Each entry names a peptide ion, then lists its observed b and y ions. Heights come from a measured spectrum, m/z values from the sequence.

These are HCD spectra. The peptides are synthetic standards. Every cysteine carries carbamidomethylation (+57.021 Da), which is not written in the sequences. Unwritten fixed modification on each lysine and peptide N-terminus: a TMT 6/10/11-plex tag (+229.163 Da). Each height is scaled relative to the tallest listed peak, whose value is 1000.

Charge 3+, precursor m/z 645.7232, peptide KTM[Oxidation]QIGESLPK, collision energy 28
(237.168 : 60) <y2(2+)>,
(344.742 : 30) <b2(2+)>,
(376.276 : 60) <y1>,
(418.259 : 60) <b3(2+)>,
(473.328 : 1000) <y2>,
(482.289 : 200) <b4(2+)>,
(538.831 : 340) <b5(2+)>,
(567.341 : 60) <b6(2+)>,
(586.413 : 80) <y3>,
(587.428 : 40) <b1>,
(631.863 : 280) <b7(2+)>,
(673.445 : 180) <y4>,
(674.871 : 30) <y10(2+)>,
(675.379 : 360) <b8(2+)>,
(731.921 : 360) <b9(2+)>,
(802.487 : 60) <y5>,
(859.509 : 320) <y6>,
(972.593 : 30) <y7>

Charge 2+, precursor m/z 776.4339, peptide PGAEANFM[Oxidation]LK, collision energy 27
(376.276 : 1000) <y1>,
(384.244 : 160) <b2>,
(455.282 : 390) <b3>,
(489.360 : 330) <y2>,
(584.324 : 700) <b4>,
(636.395 : 130) <y3>,
(655.361 : 260) <b5>,
(769.404 : 820) <b6>,
(783.464 : 130) <y4>,
(897.507 : 210) <y5>,
(916.473 : 220) <b7>,
(968.544 : 270) <y6>,
(1063.508 : 160) <b8>,
(1097.586 : 150) <y7>,
(1176.592 : 140) <b9>

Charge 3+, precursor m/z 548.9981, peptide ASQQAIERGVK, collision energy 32
(301.207 : 340) <b1>,
(344.737 : 560) <y4(2+)>,
(376.276 : 790) <y1>,
(388.239 : 240) <b2>,
(409.258 : 70) <y5(2+)>,
(475.344 : 270) <y2>,
(501.319 : 180) <y7(2+)>,
(516.298 : 630) <b3>,
(532.366 : 1000) <y3>,
(557.314 : 430) <b8(2+)>